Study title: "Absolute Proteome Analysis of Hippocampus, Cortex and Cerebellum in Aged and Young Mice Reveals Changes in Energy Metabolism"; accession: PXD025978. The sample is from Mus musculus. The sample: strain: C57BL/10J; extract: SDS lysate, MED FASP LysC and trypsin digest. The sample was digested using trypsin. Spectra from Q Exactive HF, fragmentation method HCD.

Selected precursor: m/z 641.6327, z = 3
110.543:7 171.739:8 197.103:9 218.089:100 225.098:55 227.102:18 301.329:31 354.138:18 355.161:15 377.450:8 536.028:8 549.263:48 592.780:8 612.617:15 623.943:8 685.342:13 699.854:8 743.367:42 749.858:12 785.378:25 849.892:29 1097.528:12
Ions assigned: a2 = 197.103, b2 = 225.098, b3 = 354.138, internal AEGP = 355.161, y17+++ = 612.617, y13++ = 685.342, y14++ = 749.858, y15++ = 785.378, y16++ = 849.892
Candidate peptides:
1. SHEAEAEQAEPRSAEGPK, 60%
Precursor neutral mass: 1921.876 Da